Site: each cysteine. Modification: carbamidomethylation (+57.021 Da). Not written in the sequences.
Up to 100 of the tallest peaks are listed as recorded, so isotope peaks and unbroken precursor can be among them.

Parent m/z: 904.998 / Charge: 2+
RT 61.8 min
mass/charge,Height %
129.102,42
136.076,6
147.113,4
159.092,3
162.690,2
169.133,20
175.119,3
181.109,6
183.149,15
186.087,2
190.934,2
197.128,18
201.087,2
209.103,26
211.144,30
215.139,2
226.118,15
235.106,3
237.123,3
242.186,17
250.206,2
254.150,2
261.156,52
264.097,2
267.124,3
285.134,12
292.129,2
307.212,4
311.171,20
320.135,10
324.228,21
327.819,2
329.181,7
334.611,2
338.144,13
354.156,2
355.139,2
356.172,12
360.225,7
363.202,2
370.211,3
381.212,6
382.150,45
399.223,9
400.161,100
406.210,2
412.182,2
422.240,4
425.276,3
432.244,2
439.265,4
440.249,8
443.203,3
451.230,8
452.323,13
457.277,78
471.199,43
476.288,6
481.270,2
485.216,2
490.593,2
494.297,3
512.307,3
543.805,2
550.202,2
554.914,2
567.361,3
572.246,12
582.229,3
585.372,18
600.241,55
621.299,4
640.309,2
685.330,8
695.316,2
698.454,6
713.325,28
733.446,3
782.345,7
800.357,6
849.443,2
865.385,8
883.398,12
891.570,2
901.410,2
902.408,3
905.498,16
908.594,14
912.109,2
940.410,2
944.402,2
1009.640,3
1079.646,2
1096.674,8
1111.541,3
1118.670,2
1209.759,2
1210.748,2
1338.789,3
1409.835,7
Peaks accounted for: 147.113 = y1 | 261.156 = y2 | 360.225 = y3 | 457.277 = y4 | 585.372 = y5 | 698.454 = y6 | 908.594 = y8 | 1009.640 = y9 | 1096.674 = y10 | 1209.759 = y11 | 1338.789 = y12 | 1409.835 = y13 | 400.161 = b3 | 471.199 = b4 | 600.241 = b5 | 713.325 = b6 | 800.357 = b7 | 901.410 = b8 | 1111.541 = b10 | 129.102 = y1-H2O | 439.265 = y4-H2O | 440.249 = y4-NH3 | 891.570 = y8-NH3 | 1079.646 = y10-NH3 | 382.150 = b3-H2O | 582.229 = b5-H2O | 695.316 = b6-H2O | 782.345 = b7-H2O | 883.398 = b8-H2O | 235.106 = a2 | 443.203 = a4 | 572.246 = a5 | 685.330 = a6 | 169.133 = int. PV-CO | 181.109 = int. HA-CO | 183.149 = int. PL-CO | 197.128 = int. PV | 201.087 = int. AE | 209.103 = int. HA | 211.144 = int. PL | 242.186 = int. LK | 285.134 = int. FH | 311.171 = int. PVN | 320.135 = int. HAE-H2O | 324.228 = int. PLL | 338.144 = int. HAE | 356.172 = int. FHA | 399.223 = int. LSTP | 425.276 = int. TPLL | 451.230 = int. HAEL | 452.323 = int. PLLK | 485.216 = int. FHAE
Potential peptides: {"DFHAELSTPLLKPVNK": "99%"}
Monoisotopic mass: 1807.9832 Da | Protein's organism: Saccharomyces cerevisiae | Residues whose order the peaks leave open: D1-H3, P9-L10

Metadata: The sample was obtained from Saccharomyces cerevisiae. Cells lysed by sonication in ProteaseMAX, reduced, alkylated, trypsin digested, desalted on Oasis HLB. Nano LC C18 (120 min gradient) on Q Exactive HF, DDA top 15. Conditions of this sample: medium: YPD. Proteolysis: trypsin. These spectra were measured on Q Exactive HF.